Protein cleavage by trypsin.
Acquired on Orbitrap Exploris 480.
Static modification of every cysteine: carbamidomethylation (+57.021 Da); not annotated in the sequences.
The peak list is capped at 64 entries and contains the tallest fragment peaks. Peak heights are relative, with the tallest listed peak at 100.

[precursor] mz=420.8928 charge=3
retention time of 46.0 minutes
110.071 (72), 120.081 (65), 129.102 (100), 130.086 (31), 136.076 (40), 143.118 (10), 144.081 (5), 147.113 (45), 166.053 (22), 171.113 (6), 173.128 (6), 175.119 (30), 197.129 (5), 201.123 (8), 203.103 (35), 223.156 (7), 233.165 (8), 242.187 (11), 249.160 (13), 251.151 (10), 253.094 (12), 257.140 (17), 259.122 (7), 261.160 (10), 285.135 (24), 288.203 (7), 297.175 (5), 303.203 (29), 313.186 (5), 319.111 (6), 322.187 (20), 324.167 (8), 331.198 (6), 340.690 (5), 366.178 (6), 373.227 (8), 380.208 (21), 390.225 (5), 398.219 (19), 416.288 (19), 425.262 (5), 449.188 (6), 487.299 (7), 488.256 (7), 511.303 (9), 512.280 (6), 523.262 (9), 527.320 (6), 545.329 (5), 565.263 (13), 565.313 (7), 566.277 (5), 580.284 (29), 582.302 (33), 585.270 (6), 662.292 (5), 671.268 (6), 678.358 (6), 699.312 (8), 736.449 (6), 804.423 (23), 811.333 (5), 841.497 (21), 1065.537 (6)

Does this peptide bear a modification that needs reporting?
No reportable modification.

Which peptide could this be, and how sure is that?
KLMDNNELGVK, confident

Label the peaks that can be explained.
129.10 (y1-H2O+) | 147.11 (y1+) | 130.09 (y1-NH3+) | 303.20 (y3+) | 416.29 (y4+) | 242.19 (b2+) | 699.31 (b6-NH3+) | 373.23 (b3+) | 488.26 (b4+) | 585.27 (b5-NH3+) | 527.32 (y5-H2O+) | 545.33 (y5+)

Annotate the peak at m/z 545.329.
The m/z 545.329 peak is y5+, meaning the last 5 residues (ELGVK), charge 1+.

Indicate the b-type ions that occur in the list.
b2, b3 and b4.